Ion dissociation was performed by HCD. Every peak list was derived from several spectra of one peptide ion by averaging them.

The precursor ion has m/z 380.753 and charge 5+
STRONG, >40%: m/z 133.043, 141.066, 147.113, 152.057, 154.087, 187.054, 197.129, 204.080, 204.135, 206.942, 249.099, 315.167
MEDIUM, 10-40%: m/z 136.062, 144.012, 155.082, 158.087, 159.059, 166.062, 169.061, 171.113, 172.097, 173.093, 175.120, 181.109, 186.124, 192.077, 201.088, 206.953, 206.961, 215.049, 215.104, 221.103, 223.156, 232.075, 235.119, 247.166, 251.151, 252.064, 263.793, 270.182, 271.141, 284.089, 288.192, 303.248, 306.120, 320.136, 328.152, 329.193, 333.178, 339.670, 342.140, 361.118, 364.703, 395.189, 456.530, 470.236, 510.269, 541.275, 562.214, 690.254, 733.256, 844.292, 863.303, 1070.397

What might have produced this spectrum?
C[Carbamidomethyl]AEGDC[Carbamidomethyl]REDEHAHEGK (99%)

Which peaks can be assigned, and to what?
- 133.043: a1
- 147.113: y1
- 158.087: y3-H2O 2+
- 186.124: y2-H2O
- 204.080: a2
- 204.135: y2
- 232.075: b2
- 271.141: y5 2+
- 315.167: y3-H2O
- 333.178: y3
- 339.670: y6 2+
- 361.118: b3
- 395.189: y7-H2O 2+
- 456.530: y11 3+
- 470.236: y4
- 541.275: y5

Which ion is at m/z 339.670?
m/z 339.670 = y6 2+; the last 6 residues (HAHEGK), charge 2+.